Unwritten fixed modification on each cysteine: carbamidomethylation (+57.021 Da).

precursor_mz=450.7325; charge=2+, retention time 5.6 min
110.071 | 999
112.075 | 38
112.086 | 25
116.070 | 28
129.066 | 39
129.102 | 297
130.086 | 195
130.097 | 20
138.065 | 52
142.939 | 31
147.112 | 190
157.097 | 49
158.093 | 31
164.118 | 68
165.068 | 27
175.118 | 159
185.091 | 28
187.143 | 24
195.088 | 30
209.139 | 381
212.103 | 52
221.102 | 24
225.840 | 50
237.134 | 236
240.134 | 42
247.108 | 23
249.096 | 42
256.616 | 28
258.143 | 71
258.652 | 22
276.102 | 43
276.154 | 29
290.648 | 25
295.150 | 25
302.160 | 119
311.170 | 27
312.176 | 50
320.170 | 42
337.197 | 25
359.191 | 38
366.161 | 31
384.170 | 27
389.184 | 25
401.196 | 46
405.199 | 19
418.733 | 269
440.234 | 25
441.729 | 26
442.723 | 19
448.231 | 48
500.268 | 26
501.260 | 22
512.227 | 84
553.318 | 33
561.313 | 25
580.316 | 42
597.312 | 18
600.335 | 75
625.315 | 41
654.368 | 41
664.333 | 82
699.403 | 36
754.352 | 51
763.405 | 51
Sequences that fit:
1. HVM(ox)QLEK	99%
Monoisotopic mass: 899.4535 Da; Mass error: -3.4 ppm; Explained intensity: 71%; Bonds covered: 6 of 6; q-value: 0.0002; Organism: Homo sapiens; Measured neutral mass: 899.450 Da; Residues whose order the peaks leave open: none
Matched peaks: y1 +K 147.112, y2 +E 276.154, y5 +M(ox)QL 664.333, y6 +V 763.405, b2 +HV 237.134, b3 +M(ox) 384.170, b4 +Q 512.227, b4++ 256.616, b5 +L 625.315, b6 +E 754.352, y1-H2O 129.102, y1-NH3 130.086, y2-H2O 258.143, y4-NH3 500.268, y5-CH4SO 600.335, y6-CH4SO 699.403, b3-CH4SO 320.170, b3-H2O 366.161, b4-CH4SO 448.231, b5-CH4SO 561.313, a2 209.139, a5 597.312, precursor-CH4SO++ 418.733, precursor-H2O++ 441.729, int VM(ox) 247.108, int M(ox)Q 276.102, int M(ox)QL 389.184, imm. H 110.071

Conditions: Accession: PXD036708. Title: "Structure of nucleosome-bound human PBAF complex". Organism of origin: Homo sapiens. Experimental condition: strain: Expi293F; material: purified recombinant PBAF complex bound to acetylated nucleosome; treatment: DSS cross-linking with ADP-BeF3. The proteins had been digested by trypsin. Acquired on Q Exactive with HCD.